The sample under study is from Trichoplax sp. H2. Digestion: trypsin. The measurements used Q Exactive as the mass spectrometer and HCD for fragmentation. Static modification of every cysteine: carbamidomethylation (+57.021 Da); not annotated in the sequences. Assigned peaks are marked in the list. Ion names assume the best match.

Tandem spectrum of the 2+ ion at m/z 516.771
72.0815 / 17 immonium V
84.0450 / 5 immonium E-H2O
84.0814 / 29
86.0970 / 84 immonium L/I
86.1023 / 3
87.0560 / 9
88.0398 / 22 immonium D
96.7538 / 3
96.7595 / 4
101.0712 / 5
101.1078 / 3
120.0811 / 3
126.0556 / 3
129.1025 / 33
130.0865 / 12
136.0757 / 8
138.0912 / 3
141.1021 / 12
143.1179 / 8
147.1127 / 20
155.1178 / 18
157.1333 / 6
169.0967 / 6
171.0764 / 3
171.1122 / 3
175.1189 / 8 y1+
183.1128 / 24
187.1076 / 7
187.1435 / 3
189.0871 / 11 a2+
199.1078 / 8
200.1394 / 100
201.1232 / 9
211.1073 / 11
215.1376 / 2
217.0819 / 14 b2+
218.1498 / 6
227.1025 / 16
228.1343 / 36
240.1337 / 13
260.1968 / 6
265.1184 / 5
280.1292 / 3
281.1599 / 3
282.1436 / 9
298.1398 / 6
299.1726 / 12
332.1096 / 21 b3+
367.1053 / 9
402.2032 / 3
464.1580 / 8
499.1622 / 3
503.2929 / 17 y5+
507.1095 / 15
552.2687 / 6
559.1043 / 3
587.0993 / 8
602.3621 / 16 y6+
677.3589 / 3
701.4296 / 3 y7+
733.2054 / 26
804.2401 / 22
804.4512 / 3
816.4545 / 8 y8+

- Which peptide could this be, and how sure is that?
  {"SEDVVSIAGR": "99%"}

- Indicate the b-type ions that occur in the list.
  b2 and b3.

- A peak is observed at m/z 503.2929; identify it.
  The m/z 503.2929 peak is y5+, meaning the last 5 residues (SIAGR), charge 1+.

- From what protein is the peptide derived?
  Lysine--tRNA ligase (TRIADDRAFT_50208, B3RVL3, Trichoplax adhaerens), residues 88 to 97.

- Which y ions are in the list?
  y1, y5, y6, y7 and y8.